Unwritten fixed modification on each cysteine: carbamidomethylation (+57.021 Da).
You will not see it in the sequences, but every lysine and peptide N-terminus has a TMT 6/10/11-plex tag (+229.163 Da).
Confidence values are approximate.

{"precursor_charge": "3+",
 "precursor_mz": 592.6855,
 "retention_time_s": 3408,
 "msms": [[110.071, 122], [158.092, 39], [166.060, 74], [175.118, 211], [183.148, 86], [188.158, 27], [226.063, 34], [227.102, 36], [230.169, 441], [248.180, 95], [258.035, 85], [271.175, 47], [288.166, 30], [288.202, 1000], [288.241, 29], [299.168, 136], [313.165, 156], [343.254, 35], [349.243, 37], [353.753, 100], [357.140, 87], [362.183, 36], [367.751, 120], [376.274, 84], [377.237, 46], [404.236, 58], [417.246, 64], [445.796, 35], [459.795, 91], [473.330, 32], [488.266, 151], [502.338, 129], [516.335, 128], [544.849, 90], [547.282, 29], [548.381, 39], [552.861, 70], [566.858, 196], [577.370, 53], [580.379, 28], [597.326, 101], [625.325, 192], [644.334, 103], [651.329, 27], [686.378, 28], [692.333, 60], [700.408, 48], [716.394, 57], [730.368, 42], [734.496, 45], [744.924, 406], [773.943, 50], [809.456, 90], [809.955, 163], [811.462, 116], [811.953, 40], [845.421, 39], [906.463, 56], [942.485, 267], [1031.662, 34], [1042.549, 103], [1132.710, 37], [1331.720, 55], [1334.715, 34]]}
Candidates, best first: {"FKPSLTPSGDLR": "99%"}
Mods: only the fixed ones | Intensity explained: 49% | Backbone bonds with an ion: 8 of 11 | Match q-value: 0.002 | Cleavage: one end was not made by the enzyme
Identified fragments:
- 288.202: y2
- 230.169: cleaved tag
- 744.924: b10(2+)
- 175.118: y1
- 566.858: b6(2+)
- 516.335: b5(2+)
- 367.751: b2(2+)
- 644.334: y6
- 1042.549: y10
- 459.795: b4(2+)
- 357.140: internal PSGD
- 700.408: y11(2+)
- 271.175: y2-17
- 377.237: b1
- 734.496: b2
- 158.092: y1-17
- 349.243: a1
- 1132.710: b6
- 1031.662: b5
- 547.282: y5

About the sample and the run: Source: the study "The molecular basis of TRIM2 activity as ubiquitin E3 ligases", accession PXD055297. Organisms in this study: Homo sapiens and Mus musculus. Experimental condition: method: TMT isobaric labelling, high pH reversed-phase fractionation, nanoLC-MS/MS DDA; fraction: fraction 7. Proteins were cut into peptides with trypsin. Fragmented using HCD.